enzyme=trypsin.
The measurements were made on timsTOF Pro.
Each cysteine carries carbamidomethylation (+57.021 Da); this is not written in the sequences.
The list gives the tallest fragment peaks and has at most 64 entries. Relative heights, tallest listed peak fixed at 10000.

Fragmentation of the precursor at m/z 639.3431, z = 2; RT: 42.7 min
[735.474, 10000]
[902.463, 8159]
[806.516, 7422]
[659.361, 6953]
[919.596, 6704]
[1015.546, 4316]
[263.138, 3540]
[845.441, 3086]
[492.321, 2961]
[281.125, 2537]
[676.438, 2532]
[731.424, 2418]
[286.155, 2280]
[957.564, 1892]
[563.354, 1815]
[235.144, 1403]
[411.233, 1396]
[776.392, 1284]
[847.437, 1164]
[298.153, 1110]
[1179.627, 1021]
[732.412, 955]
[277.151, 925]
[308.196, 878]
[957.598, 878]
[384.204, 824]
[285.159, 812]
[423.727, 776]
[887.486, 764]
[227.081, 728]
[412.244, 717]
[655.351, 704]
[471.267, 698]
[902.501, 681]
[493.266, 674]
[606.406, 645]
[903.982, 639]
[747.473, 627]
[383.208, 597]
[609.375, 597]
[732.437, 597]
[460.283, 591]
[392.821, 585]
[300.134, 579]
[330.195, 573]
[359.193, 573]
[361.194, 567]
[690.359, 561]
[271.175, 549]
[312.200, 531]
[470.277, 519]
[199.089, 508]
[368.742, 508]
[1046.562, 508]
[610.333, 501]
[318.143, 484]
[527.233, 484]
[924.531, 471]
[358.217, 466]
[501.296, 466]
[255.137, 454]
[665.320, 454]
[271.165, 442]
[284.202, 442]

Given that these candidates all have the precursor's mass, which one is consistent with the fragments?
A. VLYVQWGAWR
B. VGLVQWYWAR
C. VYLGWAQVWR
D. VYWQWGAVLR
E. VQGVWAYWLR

Option: C; peptide: VYLGWAQVWR. b and y ions that find a matching peak: 2 for A, 0 for B, 7 for C, 2 for D and 1 for E.

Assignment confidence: 99%
Identified fragments: a2 at 235.144 | b2 at 263.138 | y2 at 361.194 | y5 at 659.361 | b6 at 690.359 | y6 at 845.441 | y7 at 902.463 | y8 at 1015.546